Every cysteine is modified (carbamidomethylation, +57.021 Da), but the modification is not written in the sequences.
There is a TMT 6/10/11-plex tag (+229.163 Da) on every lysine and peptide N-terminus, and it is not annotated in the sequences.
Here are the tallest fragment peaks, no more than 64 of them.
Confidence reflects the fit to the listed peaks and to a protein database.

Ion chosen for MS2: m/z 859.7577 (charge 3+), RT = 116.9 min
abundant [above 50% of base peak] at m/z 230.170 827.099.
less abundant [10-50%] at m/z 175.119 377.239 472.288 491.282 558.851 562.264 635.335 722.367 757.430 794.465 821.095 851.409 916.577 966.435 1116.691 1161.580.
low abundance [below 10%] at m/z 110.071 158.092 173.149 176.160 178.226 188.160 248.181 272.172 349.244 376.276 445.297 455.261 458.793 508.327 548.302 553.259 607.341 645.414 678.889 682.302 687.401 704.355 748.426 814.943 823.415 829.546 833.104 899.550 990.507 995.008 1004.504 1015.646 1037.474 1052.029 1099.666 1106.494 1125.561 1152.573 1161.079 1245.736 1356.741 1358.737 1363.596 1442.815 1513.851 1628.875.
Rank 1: FNGSSEDAS[+79.9663]QETVSKPSLR (0.99)
Modified residues: phosphorylation on S9
Monoisotopic mass: 2576.2525 Da
Mass error: -0.5 ppm
Matched intensity: 78%
Bond coverage: 16 of 18
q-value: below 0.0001
Source protein: DNA replication licensing factor MCM6 (Mcm6, P97311)
Position in protein: 696-714
Measured neutral mass: 2576.251 Da
Residues whose order the peaks leave open: P16-L18
Marked peaks: 827.10 (precursor-H3PO4^3), 230.17 (whole tag), 966.44 (b(7)), 757.43 (y(12)-H3PO4^2), 472.29 (y(4)), 916.58 (y(6)), 175.12 (y(1)), 635.34 (b(4)), 851.41 (b(6)), 1116.69 (y(8)), 377.24 (b(1)), 491.28 (b(2)), 722.37 (b(5)), 558.85 (y(8)^2), 1245.74 (y(9)), 1052.03 (y(18)-H3PO4^2), 349.24 (a(1)), 1015.65 (y(7)), 1037.47 (b(8)), 1106.49 (b(9)-H3PO4), 455.26 (y(4)-NH3), 1513.85 (y(12)-H3PO4), 687.40 (y(10)^2), 445.30 (SK internal), 1004.50 (b(15)-H3PO4^2), 548.30 (b(3)), 829.55 (y(5)), 458.79 (y(6)^2), 823.42 (a(6)), 899.55 (y(6)-NH3), 704.36 (b(5)-H2O), 678.89 (y(10)-NH3^2), 1442.82 (y(11)-H3PO4), 508.33 (y(7)^2), 1099.67 (y(8)-NH3), 158.09 (y(1)-NH3), 814.94 (y(13)-H3PO4^2), 995.01 (y(17)-H3PO4^2), 1363.60 (b(11)-H3PO4), 1628.88 (y(13)-H3PO4), 607.34 (a(4)), 645.41 (TVSK internal)

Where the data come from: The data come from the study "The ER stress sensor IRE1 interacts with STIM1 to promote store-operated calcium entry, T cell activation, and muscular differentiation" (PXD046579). Source species: Mus musculus. Conditions of this sample: strain: mouse embryonic fibroblasts; material: cells; medium: 25 mM glucose medium; extract: Fe-NTA phosphopeptide enrichment; mixed genotypes: IRE1 knockout and IRE1 knockout with IRE1-HA re-expression. Protein cleavage by trypsin. For these measurements the instrument was Orbitrap Fusion Lumos and fragmentation was done by HCD.